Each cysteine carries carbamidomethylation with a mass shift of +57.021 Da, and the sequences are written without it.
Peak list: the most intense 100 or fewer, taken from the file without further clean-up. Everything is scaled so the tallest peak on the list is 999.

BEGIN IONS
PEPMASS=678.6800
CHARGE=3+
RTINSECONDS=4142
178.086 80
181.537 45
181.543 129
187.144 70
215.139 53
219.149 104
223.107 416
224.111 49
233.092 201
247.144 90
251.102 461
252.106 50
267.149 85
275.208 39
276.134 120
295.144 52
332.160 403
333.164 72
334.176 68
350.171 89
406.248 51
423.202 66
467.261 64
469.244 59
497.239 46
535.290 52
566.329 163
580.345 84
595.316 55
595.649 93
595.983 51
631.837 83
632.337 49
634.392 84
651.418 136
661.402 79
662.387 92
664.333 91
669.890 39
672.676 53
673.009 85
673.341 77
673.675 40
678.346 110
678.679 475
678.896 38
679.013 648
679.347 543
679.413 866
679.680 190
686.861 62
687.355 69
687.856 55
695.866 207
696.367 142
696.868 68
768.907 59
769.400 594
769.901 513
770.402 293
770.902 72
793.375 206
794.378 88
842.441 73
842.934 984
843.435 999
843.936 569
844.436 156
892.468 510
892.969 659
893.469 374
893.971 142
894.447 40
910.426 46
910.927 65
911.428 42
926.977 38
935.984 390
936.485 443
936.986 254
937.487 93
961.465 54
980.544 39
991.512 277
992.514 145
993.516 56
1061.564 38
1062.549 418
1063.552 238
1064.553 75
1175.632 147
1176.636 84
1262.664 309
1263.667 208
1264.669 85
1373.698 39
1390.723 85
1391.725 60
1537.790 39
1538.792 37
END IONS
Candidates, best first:
  YSVFFQSLAVVEQ(+0.98)EMKK (0.99)
Modified residues: deamidation on Q13 | Elemental formula: C94H144N20O28S | Monoisotopic mass: 2033.0180 Da | Precursor error: +0.1 ppm | Backbone bonds with an ion: 14 of 16 | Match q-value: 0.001 | Residues whose order the peaks leave open: none
Peak labels: 219.149 int. VF-CO, 223.107 a_2, 224.111 a_2 isotope, 233.092 b_2-H2O, 247.144 int. VF, 251.102 b_2, 252.106 b_2 isotope, 267.149 int. FF-CO, 275.208 y_2, 276.134 int. FQ, 295.144 int. FF, 332.160 b_3-H2O, 333.164 b_3-H2O isotope, 334.176 int. SVF, 350.171 b_3, 406.248 y_3, 423.202 int. FFQ, 469.244 a_4, 497.239 b_4, 535.290 y_4, 595.316 y_15+++, 595.649 y_15+++ isotope, 595.983 y_15+++ 2nd isotope, 631.837 y_11++, 632.337 y_11++ isotope, 664.333 y_5, 672.676 p-H2O+++, 673.009 p-NH3+++, 673.341 p-NH3+++ isotope, 673.675 p-NH3+++ 2nd isotope, 678.679 p+++, 679.013 p+++ isotope, 679.347 p+++ 2nd isotope, 679.680 p+++ 3rd isotope, 686.861 y_12-H2O++, 687.355 y_12-NH3++, 687.856 y_12-NH3++ isotope, 695.866 y_12++, 696.367 y_12++ isotope, 696.868 y_12++ 2nd isotope, 769.400 y_13++, 769.901 y_13++ isotope, 770.402 y_13++ 2nd isotope, 770.902 y_13++ 3rd isotope, 793.375 y_6, 794.378 y_6 isotope, 842.934 y_14++, 843.435 y_14++ isotope, 843.936 y_14++ 2nd isotope, 844.436 y_14++ 3rd isotope, 892.468 y_15++, 892.969 y_15++ isotope, 893.469 y_15++ 2nd isotope, 893.971 y_15++ 3rd isotope, 926.977 y_16-H2O++, 935.984 y_16++, 936.485 y_16++ isotope, 936.986 y_16++ 2nd isotope, 937.487 y_16++ 3rd isotope, 991.512 y_8, 992.514 y_8 isotope, 993.516 y_8 2nd isotope, 1062.549 y_9, 1063.552 y_9 isotope, 1064.553 y_9 2nd isotope, 1175.632 y_10, 1176.636 y_10 isotope, 1262.664 y_11, 1263.667 y_11 isotope, 1264.669 y_11 2nd isotope, 1373.698 y_12-NH3, 1390.723 y_12, 1391.725 y_12 isotope, 1537.790 y_13, 1538.792 y_13 isotope

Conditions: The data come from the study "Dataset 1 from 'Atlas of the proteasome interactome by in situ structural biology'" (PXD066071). The sample was obtained from Homo sapiens. Recorded for this sample: treatment: in situ SDA crosslinking with UV; fraction: SEC fraction 8. Proteins were digested with trypsin. Instrument: Orbitrap Eclipse.